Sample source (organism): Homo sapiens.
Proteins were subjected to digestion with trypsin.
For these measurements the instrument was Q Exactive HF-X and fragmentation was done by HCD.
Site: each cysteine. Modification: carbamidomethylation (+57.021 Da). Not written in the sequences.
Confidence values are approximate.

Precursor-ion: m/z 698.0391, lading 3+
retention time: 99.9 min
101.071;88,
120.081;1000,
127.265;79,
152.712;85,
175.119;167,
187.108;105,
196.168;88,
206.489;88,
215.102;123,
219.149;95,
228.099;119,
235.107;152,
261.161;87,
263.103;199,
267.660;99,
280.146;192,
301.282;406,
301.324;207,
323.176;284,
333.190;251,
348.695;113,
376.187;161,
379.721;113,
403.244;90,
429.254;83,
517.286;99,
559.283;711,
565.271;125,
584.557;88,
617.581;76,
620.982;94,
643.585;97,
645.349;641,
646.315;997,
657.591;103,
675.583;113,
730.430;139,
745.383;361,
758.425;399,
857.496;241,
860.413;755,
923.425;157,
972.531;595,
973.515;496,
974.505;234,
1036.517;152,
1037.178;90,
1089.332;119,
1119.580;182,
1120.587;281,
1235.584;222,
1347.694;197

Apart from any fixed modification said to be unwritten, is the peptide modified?
Negative.

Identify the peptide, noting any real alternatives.
1. RFVNQIVDFLDVSPEGTR, high

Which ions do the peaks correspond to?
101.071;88 imm. Q,
120.081;1000 imm. F,
127.265;79 ?,
152.712;85 ?,
175.119;167 y1+,
187.108;105 VS internal,
196.168;88 ?,
206.489;88 ?,
215.102;123 VD internal,
219.149;95 ?,
228.099;119 ?,
235.107;152 DF-CO internal,
261.161;87 FL internal,
263.103;199 DF internal,
267.660;99 ?,
280.146;192 y5++,
301.282;406 ?,
301.324;207 ?,
323.176;284 b5++,
333.190;251 y3+,
348.695;113 ?,
376.187;161 DFL internal,
379.721;113 b6++,
403.244;90 b3+,
429.254;83 b7++,
517.286;99 b4+,
559.283;711 y5+,
565.271;125 ?,
584.557;88 ?,
617.581;76 ?,
620.982;94 ?,
643.585;97 ?,
645.349;641 b5+,
646.315;997 y6+,
657.591;103 ?,
675.583;113 ?,
730.430;139 ?,
745.383;361 y7+,
758.425;399 b6+,
857.496;241 b7+,
860.413;755 y8+,
923.425;157 ?,
972.531;595 b8+,
973.515;496 ?,
974.505;234 ?,
1036.517;152 ?,
1037.178;90 ?,
1089.332;119 ?,
1119.580;182 b9+,
1120.587;281 ?,
1235.584;222 y11+,
1347.694;197 b11+